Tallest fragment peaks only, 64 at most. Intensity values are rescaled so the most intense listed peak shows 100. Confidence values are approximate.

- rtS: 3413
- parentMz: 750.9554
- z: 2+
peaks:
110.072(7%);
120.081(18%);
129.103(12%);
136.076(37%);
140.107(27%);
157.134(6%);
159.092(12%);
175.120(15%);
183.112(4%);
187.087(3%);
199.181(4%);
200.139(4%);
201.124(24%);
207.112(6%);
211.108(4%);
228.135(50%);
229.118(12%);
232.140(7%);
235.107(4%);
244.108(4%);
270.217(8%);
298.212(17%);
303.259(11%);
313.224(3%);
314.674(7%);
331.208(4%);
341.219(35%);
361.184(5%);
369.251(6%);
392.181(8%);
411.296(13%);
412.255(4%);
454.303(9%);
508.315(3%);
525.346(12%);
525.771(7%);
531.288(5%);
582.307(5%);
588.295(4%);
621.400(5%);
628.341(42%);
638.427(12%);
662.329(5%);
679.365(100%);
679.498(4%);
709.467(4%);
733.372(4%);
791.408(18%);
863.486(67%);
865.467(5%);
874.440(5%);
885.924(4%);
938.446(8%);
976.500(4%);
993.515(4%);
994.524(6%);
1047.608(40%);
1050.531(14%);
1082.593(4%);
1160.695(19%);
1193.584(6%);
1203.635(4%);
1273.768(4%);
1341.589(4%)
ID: LNILK(prop)LAPGGHVGR (prob. 90%)
Formula: C68H117N21O17 | Calculated monoisotopic mass: 1499.8936 Da | Precursor mass error: +1.7 ppm | Share of listed intensity explained: 55% | Bond coverage: 9 of 13
Assigned peaks:
- y1, 175.120
- y2, 232.140
- y3, 331.208
- y6, 582.307
- y7, 679.365
- y9, 863.486
- y10, 1047.608
- y11, 1160.695
- y12, 1273.768
- b2, 228.135
- b3, 341.219
- b4, 454.303
- b5, 638.427
- y7-NH3, 662.329
- y8-NH3, 733.372
- b2-NH3, 211.108
- b5-NH3, 621.400
- b10-H2O++, 508.315
- a2, 200.139
- a3, 313.224
- internal LK(prop)-CO, 270.217
- internal LK(prop), 298.212
- internal K(prop)LA, 369.251
- internal ILK(prop), 411.296
- H immonium, 110.072

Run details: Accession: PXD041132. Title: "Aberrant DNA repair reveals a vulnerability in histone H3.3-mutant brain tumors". Origin (species): Homo sapiens. Sample conditions: strain: U2OS; material: cells (histone gel bands from total extract). Proteins were cut into peptides with trypsin. MS instrument: Q Exactive HF | fragmentation: HCD.